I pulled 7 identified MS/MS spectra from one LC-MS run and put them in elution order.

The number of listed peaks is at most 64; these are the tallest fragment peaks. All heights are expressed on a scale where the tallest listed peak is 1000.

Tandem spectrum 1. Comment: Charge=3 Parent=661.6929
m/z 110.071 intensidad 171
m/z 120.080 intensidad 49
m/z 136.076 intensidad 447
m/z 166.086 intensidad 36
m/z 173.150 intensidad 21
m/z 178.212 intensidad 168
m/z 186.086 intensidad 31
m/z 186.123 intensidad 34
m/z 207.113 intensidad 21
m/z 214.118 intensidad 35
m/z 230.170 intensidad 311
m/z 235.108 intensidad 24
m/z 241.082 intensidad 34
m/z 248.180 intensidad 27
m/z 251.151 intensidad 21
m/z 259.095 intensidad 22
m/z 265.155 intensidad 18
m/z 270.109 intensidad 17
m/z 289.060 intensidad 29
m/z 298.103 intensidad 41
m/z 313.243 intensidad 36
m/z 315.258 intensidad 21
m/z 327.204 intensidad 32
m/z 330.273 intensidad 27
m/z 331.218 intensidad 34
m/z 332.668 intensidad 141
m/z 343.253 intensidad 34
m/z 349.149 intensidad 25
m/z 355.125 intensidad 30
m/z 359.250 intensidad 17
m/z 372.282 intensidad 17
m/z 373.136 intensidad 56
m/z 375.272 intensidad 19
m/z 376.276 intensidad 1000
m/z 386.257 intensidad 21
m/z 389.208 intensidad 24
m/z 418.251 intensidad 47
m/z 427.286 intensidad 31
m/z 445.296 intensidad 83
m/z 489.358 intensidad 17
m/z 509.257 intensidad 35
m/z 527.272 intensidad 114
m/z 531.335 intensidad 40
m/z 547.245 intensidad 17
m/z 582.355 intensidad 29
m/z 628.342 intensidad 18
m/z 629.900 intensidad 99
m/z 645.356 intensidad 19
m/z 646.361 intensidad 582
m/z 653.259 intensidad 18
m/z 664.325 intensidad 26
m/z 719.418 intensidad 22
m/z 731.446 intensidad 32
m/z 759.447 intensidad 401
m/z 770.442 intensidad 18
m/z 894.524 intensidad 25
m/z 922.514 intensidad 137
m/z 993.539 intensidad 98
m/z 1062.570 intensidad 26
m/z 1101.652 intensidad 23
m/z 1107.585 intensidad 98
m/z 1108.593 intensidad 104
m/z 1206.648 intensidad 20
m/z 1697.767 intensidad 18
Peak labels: [(376.276, "y_1 +K[TMT6plex]"), (527.272, "y_2 +C[Trioxidation]"), (664.325, "y_3 +H"), (332.668, "y_3++"), (389.208, "y_4++ +I"), (331.218, "b_1 +[TMT6plex]-T"), (418.251, "b_2 +S"), (531.335, "b_3 +L"), (646.361, "b_4 +D"), (759.447, "b_5 +L"), (922.514, "b_6 +Y"), (993.539, "b_7 +A"), (1107.585, "b_8 +N"), (1206.648, "b_9 +V"), (359.250, "y_1-NH3"), (509.257, "y_2-H2O"), (628.342, "b_4-H2O"), (731.446, "a_5"), (186.086, "internal AN"), (186.123, "internal NV-CO"), (207.113, "internal YA-CO"), (214.118, "internal NV"), (235.108, "internal YA"), (251.151, "internal IH"), (289.060, "internal HC[Trioxidation]"), (327.204, "internal NVI"), (349.149, "internal YAN"), (110.071, "imm(H)"), (136.076, "imm(Y)"), (230.170, "cleaved tag"), (1108.593, "b_8 M+1")]
Candidate: [TMT6plex]-TSLDLYANVIHC[Trioxidation]K[TMT6plex] - fairly high, 90%
PTMs: a TMT 6/10/11-plex tag on the N-terminus, trioxidation on C12 and a TMT 6/10/11-plex tag on K13; Precursor error: +1.0 ppm; Intensity explained: 78%; Bonds covered: 12 of 12

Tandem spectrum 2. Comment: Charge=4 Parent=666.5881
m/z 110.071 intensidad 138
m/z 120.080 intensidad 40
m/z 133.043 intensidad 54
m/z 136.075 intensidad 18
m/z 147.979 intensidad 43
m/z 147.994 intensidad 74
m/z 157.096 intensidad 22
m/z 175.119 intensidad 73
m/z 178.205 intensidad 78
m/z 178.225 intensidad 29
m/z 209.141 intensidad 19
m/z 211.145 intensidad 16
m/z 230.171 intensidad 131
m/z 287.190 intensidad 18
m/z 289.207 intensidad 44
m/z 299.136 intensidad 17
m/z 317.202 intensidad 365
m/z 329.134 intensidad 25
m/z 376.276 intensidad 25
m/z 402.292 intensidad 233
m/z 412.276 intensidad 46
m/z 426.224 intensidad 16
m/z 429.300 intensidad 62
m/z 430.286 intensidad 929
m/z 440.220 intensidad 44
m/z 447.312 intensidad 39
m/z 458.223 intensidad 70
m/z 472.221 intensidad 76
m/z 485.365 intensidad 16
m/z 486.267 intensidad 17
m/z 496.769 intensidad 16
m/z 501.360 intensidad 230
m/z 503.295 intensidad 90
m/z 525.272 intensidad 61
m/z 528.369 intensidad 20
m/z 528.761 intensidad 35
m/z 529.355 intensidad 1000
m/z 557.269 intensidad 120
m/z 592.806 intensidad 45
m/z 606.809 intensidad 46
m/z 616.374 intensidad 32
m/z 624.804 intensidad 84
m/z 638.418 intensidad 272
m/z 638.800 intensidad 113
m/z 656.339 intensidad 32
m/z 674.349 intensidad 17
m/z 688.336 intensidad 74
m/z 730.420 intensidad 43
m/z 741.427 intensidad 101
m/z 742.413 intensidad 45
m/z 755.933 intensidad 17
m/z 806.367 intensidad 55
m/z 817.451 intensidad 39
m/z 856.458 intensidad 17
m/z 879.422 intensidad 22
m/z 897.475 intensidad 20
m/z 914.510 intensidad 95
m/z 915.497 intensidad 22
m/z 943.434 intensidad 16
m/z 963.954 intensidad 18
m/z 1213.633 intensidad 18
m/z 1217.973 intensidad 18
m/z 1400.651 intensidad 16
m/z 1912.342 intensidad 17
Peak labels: [(175.119, "y_1 +R"), (503.295, "y_5"), (616.374, "y_6 +L"), (730.420, "y_7 +N"), (817.451, "y_8 +S"), (914.510, "y_9 +P"), (806.367, "b_4"), (943.434, "b_5 +H"), (472.221, "b_5++"), (528.761, "b_6++ +L"), (557.269, "b_7++ +G"), (638.800, "b_8++ +Y"), (688.336, "b_9++ +V"), (486.267, "y_5-NH3"), (897.475, "y_9-NH3"), (110.071, "imm(H)"), (133.043, "imm(C(cam))"), (136.075, "imm(Y)"), (230.171, "cleaved tag")]
Candidate: [TMT6plex]-M[Oxidation]WNEHLGYVLTC[Carbamidomethyl]PSNLGTGLR - fairly high, 95%
PTMs: a TMT 6/10/11-plex tag on the N-terminus, oxidation on M1 and carbamidomethylation on C12; Precursor error: +1.3 ppm; Intensity explained: 22%; Bonds covered: 12 of 20

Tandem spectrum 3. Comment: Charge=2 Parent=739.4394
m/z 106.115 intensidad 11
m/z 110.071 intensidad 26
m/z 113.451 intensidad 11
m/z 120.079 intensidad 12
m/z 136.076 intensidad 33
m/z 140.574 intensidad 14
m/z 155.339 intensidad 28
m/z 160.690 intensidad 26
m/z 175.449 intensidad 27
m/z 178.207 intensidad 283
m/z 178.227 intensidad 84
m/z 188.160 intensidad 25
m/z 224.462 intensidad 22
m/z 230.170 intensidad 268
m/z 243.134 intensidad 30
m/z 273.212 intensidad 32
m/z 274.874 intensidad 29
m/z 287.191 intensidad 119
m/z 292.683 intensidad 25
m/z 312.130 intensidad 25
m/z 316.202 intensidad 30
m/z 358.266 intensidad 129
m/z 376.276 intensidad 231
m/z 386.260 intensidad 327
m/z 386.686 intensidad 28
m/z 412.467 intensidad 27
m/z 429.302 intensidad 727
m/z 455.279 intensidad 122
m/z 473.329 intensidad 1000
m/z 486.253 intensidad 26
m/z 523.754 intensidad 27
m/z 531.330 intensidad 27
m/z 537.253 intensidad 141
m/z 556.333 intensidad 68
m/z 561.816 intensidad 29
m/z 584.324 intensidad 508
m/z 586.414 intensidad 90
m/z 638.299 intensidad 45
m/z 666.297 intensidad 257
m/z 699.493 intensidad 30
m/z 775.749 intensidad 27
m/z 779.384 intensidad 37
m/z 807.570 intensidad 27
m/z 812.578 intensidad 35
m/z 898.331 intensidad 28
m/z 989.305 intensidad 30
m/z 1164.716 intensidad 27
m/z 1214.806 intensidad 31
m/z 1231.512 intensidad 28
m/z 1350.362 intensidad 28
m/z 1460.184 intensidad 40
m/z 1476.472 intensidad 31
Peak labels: [(376.276, "y_1 +K[TMT6plex]"), (473.329, "y_2 +P"), (586.414, "y_3 +I"), (699.493, "y_4 +L"), (812.578, "y_5 +L"), (287.191, "b_1 +[TMT6plex]-G"), (386.260, "b_2 +V"), (537.253, "b_3 +C[Trioxidation]"), (666.297, "b_4 +E"), (779.384, "b_5 +L"), (358.266, "a_2"), (638.299, "a_4"), (243.134, "internal EL"), (230.170, "cleaved tag")]
Candidate: [TMT6plex]-GVC[Trioxidation]ELLIPK[TMT6plex] - fairly high, 90%
PTMs: a TMT 6/10/11-plex tag on the N-terminus, trioxidation on C3 and a TMT 6/10/11-plex tag on K9; Precursor error: +1.0 ppm; Intensity explained: 51%; Bonds covered: 8 of 8

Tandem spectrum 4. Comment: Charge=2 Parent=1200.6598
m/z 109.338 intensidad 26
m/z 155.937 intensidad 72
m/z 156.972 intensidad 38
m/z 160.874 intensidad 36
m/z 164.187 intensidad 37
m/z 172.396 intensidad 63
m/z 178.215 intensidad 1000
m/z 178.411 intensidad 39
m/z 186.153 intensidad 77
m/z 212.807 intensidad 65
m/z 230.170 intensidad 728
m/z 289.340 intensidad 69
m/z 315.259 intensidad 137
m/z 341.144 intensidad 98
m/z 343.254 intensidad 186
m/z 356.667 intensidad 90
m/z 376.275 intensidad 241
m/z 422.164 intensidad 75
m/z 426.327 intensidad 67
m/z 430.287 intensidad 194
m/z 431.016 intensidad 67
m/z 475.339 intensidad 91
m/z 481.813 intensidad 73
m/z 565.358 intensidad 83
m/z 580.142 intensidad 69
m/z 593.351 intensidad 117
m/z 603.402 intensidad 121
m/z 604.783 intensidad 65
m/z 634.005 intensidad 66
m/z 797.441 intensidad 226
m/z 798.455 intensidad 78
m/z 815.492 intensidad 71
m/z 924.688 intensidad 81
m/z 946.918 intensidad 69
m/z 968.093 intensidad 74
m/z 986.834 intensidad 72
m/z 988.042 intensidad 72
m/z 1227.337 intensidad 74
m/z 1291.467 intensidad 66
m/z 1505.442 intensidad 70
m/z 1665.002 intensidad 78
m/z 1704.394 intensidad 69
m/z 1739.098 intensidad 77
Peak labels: [(376.275, "y_1 +K[TMT6plex]"), (475.339, "y_2 +V"), (603.402, "y_3 +Q"), (815.492, "y_5 +PD"), (343.254, "b_1 +[TMT6plex]-L"), (430.287, "b_2 +S"), (593.351, "b_3 +Y"), (797.441, "b_5 +FG"), (798.455, "y_5-NH3"), (315.259, "a_1"), (565.358, "a_3"), (341.144, "internal PDQ"), (230.170, "cleaved tag")]
Candidate: [TMT6plex]-LSYFGVSETTGLTPDQVK[TMT6plex] - fairly high, 90%
PTMs: a TMT 6/10/11-plex tag on the N-terminus and a TMT 6/10/11-plex tag on K18; Precursor error: +2.5 ppm; Intensity explained: 45%; Bonds covered: 8 of 17

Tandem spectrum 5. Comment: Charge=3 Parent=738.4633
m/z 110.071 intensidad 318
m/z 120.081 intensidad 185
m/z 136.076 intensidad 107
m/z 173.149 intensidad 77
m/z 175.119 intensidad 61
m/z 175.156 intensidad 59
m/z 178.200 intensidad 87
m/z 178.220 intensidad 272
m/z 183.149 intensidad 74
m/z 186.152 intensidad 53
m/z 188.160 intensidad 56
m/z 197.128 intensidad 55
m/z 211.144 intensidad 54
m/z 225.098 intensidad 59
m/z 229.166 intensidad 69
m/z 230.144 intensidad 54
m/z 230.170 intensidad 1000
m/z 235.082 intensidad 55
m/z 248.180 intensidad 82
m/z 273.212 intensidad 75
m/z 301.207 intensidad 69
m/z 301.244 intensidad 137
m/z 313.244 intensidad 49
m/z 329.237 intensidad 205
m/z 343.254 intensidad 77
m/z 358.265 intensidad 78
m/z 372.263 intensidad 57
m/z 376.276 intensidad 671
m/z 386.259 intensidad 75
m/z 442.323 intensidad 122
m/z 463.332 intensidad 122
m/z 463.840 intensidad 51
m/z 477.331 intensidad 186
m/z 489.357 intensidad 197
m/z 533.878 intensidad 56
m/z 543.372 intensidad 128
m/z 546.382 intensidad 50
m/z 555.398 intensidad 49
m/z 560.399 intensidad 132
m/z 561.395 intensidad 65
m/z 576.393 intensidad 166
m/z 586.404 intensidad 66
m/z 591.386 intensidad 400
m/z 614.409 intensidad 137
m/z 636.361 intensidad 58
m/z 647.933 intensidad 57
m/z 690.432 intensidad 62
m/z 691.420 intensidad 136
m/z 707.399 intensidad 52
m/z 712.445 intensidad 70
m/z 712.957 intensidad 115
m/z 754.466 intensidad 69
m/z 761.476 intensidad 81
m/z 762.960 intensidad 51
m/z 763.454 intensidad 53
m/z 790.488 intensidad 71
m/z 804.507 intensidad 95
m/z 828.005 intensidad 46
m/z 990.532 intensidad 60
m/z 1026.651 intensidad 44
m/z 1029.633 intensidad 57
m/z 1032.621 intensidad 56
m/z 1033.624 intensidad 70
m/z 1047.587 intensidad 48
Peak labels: [(376.276, "y_1 +K[TMT6plex]"), (489.357, "y_2 +L"), (560.399, "y_3 +A"), (790.488, "y_5 +TE"), (1032.621, "y_7 +IE"), (329.237, "b_1 +[TMT6plex]-V"), (386.259, "b_2 +G"), (372.263, "b_3++ +K[TMT6plex]"), (477.331, "b_5++ +PL"), (533.878, "b_6++ +I"), (591.386, "b_7++ +D"), (647.933, "b_8++ +I"), (712.445, "b_9++ +E"), (762.960, "b_10++ +T"), (543.372, "y_3-NH3"), (754.466, "b_10-NH3++"), (301.244, "a_1"), (358.265, "a_2"), (230.170, "cleaved tag"), (1033.624, "y_7 M+1")]
Candidate: [TMT6plex]-VGK[TMT6plex]PLIDIETEALK[TMT6plex] - high, 99%
PTMs: a TMT 6/10/11-plex tag on the N-terminus, a TMT 6/10/11-plex tag on K3 and a TMT 6/10/11-plex tag on K14; Precursor error: +1.3 ppm; Intensity explained: 50%; Bonds covered: 12 of 13

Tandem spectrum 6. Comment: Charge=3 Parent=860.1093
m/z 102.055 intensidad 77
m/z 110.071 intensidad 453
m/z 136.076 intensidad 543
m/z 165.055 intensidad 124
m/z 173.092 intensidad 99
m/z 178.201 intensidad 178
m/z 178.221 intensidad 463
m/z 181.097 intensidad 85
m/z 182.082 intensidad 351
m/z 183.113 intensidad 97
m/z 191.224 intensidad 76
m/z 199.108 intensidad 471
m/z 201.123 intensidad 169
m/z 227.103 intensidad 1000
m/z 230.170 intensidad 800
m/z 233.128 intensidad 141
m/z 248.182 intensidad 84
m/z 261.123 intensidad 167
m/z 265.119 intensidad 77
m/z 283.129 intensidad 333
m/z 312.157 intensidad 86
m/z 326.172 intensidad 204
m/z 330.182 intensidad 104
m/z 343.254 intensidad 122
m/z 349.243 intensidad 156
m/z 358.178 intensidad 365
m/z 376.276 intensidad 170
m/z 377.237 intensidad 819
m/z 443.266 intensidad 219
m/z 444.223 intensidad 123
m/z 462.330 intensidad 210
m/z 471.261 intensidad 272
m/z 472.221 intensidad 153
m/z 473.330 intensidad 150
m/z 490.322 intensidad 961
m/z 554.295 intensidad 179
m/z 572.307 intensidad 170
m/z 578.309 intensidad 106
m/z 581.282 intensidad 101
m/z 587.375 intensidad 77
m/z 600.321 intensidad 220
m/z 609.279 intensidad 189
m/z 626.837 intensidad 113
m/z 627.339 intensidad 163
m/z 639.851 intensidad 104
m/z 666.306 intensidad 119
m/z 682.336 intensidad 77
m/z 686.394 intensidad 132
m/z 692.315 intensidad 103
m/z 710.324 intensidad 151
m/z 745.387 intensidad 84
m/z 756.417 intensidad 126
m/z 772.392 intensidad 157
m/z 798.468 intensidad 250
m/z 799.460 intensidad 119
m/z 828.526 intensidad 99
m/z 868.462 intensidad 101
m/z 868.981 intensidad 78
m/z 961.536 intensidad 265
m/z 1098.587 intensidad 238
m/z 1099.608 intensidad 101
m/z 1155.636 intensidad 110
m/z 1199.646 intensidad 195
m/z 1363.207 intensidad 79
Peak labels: [(182.082, "y_1 +Y"), (283.129, "y_2 +T"), (377.237, "b_1 +[TMT6plex]-F"), (490.322, "b_2 +I"), (587.375, "b_3 +P"), (798.468, "b_5 +PN"), (961.536, "b_6 +Y"), (1098.587, "b_7 +H"), (1199.646, "b_8 +T"), (600.321, "b_8++"), (265.119, "y_2-H2O"), (639.851, "b_9-H2O++"), (349.243, "a_1"), (462.330, "a_2"), (326.172, "internal PEV"), (358.178, "internal PPY"), (471.261, "internal PPYL"), (472.221, "internal PPNY"), (572.307, "internal PPYLT"), (609.279, "internal PPNYH"), (710.324, "internal PPNYHT"), (102.055, "imm(E)"), (110.071, "imm(H)"), (136.076, "imm(Y)"), (230.170, "cleaved tag")]
Candidate: [TMT6plex]-FIPPNYHTPPYLTAEPEVTY - fairly high, 90%
PTMs: a TMT 6/10/11-plex tag on the N-terminus; Precursor error: +2.6 ppm; Intensity explained: 55%; Bonds covered: 9 of 19

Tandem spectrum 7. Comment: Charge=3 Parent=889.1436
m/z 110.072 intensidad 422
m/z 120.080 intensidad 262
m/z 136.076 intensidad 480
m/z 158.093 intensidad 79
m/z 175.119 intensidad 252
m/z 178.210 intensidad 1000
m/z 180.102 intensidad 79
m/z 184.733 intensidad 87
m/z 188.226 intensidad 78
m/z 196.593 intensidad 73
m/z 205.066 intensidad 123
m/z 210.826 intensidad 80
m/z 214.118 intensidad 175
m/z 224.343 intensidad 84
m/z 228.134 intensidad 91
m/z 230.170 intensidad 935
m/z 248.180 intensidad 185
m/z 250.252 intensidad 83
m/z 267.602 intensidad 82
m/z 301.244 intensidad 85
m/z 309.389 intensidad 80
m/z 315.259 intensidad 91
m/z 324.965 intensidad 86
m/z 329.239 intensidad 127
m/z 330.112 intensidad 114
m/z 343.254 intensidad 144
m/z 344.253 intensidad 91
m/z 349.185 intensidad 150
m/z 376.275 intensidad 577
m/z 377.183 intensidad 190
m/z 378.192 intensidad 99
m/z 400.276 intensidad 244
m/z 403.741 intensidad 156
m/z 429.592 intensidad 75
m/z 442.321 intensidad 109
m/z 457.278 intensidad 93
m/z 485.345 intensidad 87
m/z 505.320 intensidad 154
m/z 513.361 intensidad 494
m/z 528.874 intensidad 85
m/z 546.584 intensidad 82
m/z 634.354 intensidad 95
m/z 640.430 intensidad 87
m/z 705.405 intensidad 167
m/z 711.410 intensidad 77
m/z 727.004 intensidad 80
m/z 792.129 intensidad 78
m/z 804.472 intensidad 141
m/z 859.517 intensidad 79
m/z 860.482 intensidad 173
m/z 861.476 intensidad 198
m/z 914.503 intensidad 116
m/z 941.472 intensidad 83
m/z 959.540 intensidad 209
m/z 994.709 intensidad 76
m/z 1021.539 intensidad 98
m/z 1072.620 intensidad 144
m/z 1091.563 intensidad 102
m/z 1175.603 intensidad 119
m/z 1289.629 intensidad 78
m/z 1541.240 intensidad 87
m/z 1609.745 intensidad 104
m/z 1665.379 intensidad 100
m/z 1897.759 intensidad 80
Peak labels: [(376.275, "y_1 +K[TMT6plex]"), (505.320, "y_2 +E"), (634.354, "y_3 +E"), (705.405, "y_4 +A"), (804.472, "y_5 +V"), (1091.563, "y_8 +ASE"), (343.254, "b_1 +[TMT6plex]-L"), (400.276, "b_2 +G"), (513.361, "b_3 +I"), (860.482, "b_6 +PM[Dioxidation]S"), (959.540, "b_7 +V"), (1072.620, "b_8 +L"), (315.259, "a_1"), (230.170, "cleaved tag")]
Candidate: [TMT6plex]-LGIPM[Dioxidation]SVLM[Oxidation]GANIASEVAEEK[TMT6plex] - fairly high, 90%
PTMs: a TMT 6/10/11-plex tag on the N-terminus, dioxidation on M5, oxidation on M9 and a TMT 6/10/11-plex tag on K21; Precursor error: -1.1 ppm; Intensity explained: 35%; Bonds covered: 12 of 20

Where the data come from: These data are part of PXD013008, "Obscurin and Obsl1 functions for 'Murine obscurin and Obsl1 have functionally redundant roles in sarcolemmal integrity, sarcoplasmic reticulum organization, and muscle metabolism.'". Sample organism: Mus musculus. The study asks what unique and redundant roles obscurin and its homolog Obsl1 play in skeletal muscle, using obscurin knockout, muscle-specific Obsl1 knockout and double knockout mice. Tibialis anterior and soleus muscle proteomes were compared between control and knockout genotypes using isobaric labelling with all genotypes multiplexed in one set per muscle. Sample details: run type: fraction series; material: tibialis anterior muscle. Protease used: trypsin. Instrument used: LTQ Orbitrap Elite. Fragmentation used: HCD.